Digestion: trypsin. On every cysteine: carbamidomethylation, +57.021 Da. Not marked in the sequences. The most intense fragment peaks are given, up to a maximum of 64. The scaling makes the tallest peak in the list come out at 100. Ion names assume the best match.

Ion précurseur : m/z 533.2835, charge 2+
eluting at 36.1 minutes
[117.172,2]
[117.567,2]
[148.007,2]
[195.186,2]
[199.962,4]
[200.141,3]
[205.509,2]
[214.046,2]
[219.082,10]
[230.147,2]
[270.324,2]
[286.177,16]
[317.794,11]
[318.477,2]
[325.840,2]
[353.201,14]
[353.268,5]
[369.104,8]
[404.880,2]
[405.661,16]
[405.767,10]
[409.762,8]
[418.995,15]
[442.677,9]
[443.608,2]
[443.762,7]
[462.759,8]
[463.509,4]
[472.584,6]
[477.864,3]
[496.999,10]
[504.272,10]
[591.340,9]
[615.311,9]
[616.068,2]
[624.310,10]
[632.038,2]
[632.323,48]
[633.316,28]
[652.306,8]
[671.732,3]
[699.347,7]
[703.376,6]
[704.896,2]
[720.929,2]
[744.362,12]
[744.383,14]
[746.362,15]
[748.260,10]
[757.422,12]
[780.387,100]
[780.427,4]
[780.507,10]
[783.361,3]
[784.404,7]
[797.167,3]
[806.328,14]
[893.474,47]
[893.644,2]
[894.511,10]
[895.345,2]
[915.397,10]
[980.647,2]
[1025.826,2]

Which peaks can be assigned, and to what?
504.272  y4
633.316  y5
780.387  y6
893.474  y7
286.177  b3
615.311  y5-H2O

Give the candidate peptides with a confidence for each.
TALFEEISR - firm

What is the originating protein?
Structural maintenance of chromosomes protein 1A (SMC1A, Q14683), residues 152 to 160.